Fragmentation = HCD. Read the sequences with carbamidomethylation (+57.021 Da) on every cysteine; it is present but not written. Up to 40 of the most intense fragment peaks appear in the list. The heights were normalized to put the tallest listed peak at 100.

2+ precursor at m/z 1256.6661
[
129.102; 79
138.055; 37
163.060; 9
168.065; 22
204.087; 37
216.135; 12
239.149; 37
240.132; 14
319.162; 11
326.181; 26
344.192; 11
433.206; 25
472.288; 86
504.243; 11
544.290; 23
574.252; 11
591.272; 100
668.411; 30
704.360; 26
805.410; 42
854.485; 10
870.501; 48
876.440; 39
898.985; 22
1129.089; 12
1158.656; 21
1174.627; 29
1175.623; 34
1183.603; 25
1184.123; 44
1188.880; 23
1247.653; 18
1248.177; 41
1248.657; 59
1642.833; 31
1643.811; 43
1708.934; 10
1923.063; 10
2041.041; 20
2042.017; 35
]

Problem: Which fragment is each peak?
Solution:
ion	m/z
y1-H2O	129.10
internal-SK	216.14
b2-H2O	239.15
b2-NH3	240.13
y3	319.16
b3-H2O	326.18
b3	344.19
y4	433.21
b4	472.29
y5	504.24
y6-NH3	574.25
y6	591.27
b6	668.41
y7	704.36
y8	805.41
b8	870.50
y9	876.44
y12	1174.63
y12 13C	1175.62
b23^2	1183.60
y23-NH3^2	1184.12
precursor-H2O^2	1247.65
precursor-NH3^2	1248.18
y16	1642.83
y20	2041.04

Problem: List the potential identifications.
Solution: KQSKPVTTPEEIAQVATISANGDK (confidence 0.99)